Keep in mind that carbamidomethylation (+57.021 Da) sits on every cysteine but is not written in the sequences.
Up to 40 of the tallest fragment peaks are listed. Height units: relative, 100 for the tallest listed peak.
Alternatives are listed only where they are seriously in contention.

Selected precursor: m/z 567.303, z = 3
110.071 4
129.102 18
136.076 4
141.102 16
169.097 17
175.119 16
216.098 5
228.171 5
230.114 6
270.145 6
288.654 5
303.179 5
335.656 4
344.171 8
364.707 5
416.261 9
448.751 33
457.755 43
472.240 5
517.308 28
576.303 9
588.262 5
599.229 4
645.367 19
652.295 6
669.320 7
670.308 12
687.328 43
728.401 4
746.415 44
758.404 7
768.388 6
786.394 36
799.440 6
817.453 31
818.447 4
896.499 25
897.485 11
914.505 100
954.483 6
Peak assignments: [(175.119, "y1"), (303.179, "y2"), (416.261, "y3"), (517.308, "y4"), (645.367, "y5"), (746.415, "y6"), (817.453, "y7"), (914.505, "y8"), (457.755, "y8++"), (228.171, "b2"), (472.240, "b4"), (687.328, "b6"), (344.171, "b6++"), (786.394, "b7"), (954.483, "b9"), (728.401, "y6-H2O"), (364.707, "y6-H2O++"), (799.440, "y7-H2O"), (896.499, "y8-H2O"), (897.485, "y8-NH3"), (448.751, "y8-H2O++"), (669.320, "b6-H2O"), (670.308, "b6-NH3"), (335.656, "b6-NH3++"), (768.388, "b7-H2O"), (758.404, "a7"), (141.102, "internal-PA-CO"), (169.097, "internal-PA"), (216.098, "internal-SQ"), (230.114, "internal-TQ"), (270.145, "internal-PAT")]
Assignment: VKEDSQVPATQTLQR (confident)
Modified residues: none; Theoretical neutral mass: 1698.8901 Da; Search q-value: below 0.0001; Protein: A-kinase anchor protein 12 (Akap12, Q9WTQ5); Position in protein: 1029-1043; Observed mass: 1698.887 Da; Order taken from the database: V1-K2, E3-D4, S5-Q6

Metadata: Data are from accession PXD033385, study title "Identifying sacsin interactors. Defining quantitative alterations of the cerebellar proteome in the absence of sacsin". The study covers Homo sapiens and Mus musculus. Experimental condition: strain: C57BL/6; material: cerebellum; genotype: wild type; extract: whole tissue lysate (8 M urea); method: Orbitrap Exploris 480. Protease used: trypsin. Fragmentation: HCD.